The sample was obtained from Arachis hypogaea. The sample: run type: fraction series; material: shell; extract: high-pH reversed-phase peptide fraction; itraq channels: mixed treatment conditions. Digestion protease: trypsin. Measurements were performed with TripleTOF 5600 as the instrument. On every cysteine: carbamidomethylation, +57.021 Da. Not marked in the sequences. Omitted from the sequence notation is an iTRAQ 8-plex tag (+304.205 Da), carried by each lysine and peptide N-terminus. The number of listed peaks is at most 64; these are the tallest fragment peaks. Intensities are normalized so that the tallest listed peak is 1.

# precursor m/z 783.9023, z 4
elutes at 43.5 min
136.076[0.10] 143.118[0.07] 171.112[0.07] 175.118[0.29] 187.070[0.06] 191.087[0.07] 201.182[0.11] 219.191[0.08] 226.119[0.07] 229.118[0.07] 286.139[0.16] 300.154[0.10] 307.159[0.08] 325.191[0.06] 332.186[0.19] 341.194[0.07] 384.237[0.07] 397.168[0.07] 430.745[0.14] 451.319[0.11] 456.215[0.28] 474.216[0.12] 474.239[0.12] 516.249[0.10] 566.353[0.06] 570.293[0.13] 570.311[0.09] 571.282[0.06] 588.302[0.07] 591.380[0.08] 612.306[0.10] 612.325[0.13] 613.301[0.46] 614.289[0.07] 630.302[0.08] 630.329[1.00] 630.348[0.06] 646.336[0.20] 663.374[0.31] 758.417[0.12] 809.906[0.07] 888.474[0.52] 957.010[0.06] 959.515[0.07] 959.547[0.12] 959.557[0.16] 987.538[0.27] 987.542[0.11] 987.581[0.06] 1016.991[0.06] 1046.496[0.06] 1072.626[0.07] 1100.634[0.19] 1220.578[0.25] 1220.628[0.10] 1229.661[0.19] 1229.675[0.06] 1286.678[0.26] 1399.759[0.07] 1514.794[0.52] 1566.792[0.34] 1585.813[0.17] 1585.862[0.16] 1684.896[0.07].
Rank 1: SRDPQVLEGLDAVLDVGGVYDPSRDR
Certainty: 99%
Next best: nothing close
Modified residues: only the fixed ones | Chemical formula: C127[13C]7H218N39[15N]O46 | Precursor mass error: -11.3 ppm | Share of listed intensity explained: 69% | Bond coverage: 13 of 25 | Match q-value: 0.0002 | Precursor neutral mass: 3131.580 Da
Labelled peaks: y5 630.329, b11 1514.794, b5 888.474, y5-17 613.301, precursor^2 1566.792, b3 663.374, y1 175.118, internal DPSR 456.215, b9 1286.678, y11 1220.578, b3-17 646.336, b3^2 332.186, b7 1100.634, internal GLD 286.139, b12 1585.862, y5-18 612.325, a6 959.547, b6 987.542, internal LEG 300.154, y4-17 516.249, Y immonium 136.076, y5-17^2 307.159, b13 1684.896, internal GL-28 143.118, a7 1072.626, y15^2 809.906, b10 1399.759, internal LD 229.118, internal GL 171.112, b15^2 957.010, y9-18 1046.496, internal EG 187.070, y19^2 1016.991, b8 1229.675